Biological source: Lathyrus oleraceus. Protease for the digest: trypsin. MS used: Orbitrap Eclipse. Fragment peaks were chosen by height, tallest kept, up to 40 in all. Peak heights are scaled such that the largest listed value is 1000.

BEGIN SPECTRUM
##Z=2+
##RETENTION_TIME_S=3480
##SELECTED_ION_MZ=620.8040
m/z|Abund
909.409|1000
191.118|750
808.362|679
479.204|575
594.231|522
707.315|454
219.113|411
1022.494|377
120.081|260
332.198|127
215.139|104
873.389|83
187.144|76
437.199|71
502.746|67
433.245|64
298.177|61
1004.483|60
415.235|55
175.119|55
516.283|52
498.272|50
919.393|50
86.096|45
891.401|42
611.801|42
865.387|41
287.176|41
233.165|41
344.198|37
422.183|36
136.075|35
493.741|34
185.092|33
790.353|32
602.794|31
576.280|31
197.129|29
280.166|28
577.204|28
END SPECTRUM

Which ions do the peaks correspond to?
y1 at 175.12; y3 at 422.18; y4 at 479.20; y5 at 594.23; y6 at 707.32; y7 at 808.36; y8 at 909.41; y9 at 1022.49; b2 at 219.11; b3 at 332.20; b4 at 433.25; y5-NH3 at 577.20; y7-H2O at 790.35; y8-H2O at 891.40; y9-H2O at 1004.48; y9-H2O++ at 502.75; y10-H2O++ at 576.28; b4-H2O at 415.24; b5-H2O at 516.28; a2 at 191.12; p-H2O++ at 611.80; int(LT-CO) at 187.14; int(LT-H2O) at 197.13; int(LT) at 215.14; imm. L/I at 86.10; imm. F at 120.08

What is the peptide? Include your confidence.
{"AFLTTLDGSC[+57.0215]R": "confident, 99%"}

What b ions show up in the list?
b2, b3 and b4.

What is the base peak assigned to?
Identity of m/z 909.409: y8 - the last 8 residues (TTLDGSCR), charge 1+.

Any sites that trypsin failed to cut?
Count: 0.